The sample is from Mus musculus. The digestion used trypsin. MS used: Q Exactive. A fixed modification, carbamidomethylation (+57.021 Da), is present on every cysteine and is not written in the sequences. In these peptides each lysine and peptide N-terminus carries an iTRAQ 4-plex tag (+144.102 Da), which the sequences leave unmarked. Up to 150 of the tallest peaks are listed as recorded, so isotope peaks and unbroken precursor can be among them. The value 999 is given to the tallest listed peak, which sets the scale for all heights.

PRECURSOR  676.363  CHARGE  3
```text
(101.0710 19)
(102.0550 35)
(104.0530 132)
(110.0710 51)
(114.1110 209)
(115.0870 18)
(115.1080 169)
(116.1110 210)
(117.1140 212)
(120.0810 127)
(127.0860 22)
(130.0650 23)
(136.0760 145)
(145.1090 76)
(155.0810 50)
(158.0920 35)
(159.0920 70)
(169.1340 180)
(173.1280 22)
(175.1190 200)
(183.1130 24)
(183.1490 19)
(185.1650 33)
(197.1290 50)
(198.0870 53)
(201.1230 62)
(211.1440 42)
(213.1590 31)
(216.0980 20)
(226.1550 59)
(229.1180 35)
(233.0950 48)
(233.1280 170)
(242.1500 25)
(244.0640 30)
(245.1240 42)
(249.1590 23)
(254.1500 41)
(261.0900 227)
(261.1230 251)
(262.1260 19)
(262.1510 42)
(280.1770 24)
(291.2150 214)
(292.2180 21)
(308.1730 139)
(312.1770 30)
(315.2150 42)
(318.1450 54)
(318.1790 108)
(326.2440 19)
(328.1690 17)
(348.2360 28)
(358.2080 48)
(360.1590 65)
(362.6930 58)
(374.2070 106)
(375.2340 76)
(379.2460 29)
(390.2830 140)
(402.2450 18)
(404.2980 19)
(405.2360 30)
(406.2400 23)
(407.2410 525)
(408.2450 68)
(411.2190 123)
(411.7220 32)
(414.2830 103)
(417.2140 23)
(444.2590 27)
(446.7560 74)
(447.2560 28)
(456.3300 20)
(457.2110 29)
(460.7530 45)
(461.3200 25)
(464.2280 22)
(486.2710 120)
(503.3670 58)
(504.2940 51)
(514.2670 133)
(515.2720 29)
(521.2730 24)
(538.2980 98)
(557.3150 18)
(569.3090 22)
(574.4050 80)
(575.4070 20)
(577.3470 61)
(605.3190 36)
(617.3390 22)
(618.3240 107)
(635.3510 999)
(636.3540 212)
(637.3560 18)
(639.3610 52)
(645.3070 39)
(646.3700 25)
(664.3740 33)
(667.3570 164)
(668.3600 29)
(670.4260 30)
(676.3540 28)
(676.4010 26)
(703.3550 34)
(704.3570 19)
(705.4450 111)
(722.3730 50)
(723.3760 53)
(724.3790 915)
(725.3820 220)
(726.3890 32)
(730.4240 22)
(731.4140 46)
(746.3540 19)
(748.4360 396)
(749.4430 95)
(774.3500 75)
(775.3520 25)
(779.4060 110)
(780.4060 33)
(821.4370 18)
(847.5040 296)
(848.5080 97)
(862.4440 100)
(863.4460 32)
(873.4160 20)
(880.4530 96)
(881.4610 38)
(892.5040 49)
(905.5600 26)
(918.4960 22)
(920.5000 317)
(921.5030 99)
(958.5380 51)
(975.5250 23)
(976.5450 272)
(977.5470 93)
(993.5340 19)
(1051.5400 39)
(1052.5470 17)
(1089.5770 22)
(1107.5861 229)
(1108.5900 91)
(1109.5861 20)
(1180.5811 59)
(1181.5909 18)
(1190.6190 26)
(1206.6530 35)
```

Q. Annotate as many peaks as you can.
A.
  175.1190 y1
  262.1510 y2
  375.2340 y3
  538.2980 y4
  635.3510 y5
  318.1790 y5^2
  748.4360 y6
  847.5040 y7
  976.5450 y8
  1107.5861 y9
  1206.6530 y10
  308.1730 b1
  407.2410 b2
  504.2940 b3
  667.3570 b4
  724.3790 b5
  821.4370 b6
  920.5000 b7
  1051.5400 b8
  1180.5811 b9
  158.0920 y1-NH3
  245.1240 y2-NH3
  358.2080 y3-NH3
  521.2730 y4-NH3
  617.3390 y5-H2O
  618.3240 y5-NH3
  730.4240 y6-H2O
  731.4140 y6-NH3
  958.5380 y8-H2O
  1089.5770 y9-H2O
  280.1770 a1
  379.2460 a2
  639.3610 a4
  892.5040 a7
  127.0860 internal GP-CO
  155.0810 internal GP
  169.1340 internal VP-CO
  173.1280 internal LS-CO
  183.1130 internal LS-H2O
  183.1490 internal LP-CO
  185.1650 internal VL-CO
  197.1290 internal VP
  201.1230 internal LS
  211.1440 internal LP
  213.1590 internal VL
  229.1180 internal EV
  233.0950 internal ME-CO
  233.1280 internal PY-CO
  254.1500 internal GPV
  261.0900 internal ME
  261.1230 internal PY
  318.1450 internal PYG
  328.1690 internal PVM
  360.1590 internal VME
  374.2070 internal LPY
  417.2140 internal VPYG
  457.2110 internal PVME
  514.2670 internal PYGPV
  645.3070 internal PYGPVM
  102.0550 immonium E
  104.0530 immonium M
  136.0760 immonium Y
  145.1090 tag ion
  114.1110 tag reporter
  115.1080 tag reporter
  116.1110 tag reporter
  117.1140 tag reporter
  262.1260 internal PY iso1
  408.2450 b2 iso1
  515.2720 internal PYGPV iso1
  636.3540 y5 iso1
  637.3560 y5 iso2
  668.3600 b4 iso1
  725.3820 b5 iso1
  726.3890 b5 iso2
  749.4430 y6 iso1
  848.5080 y7 iso1
  921.5030 b7 iso1
  977.5470 y8 iso1
  1052.5470 b8 iso1
  1108.5900 y9 iso1
  1109.5861 y9 iso2
  1181.5909 b9 iso1

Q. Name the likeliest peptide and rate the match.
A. YVPYGPVMEVLPYLSR
Estimated confidence: secure, 99%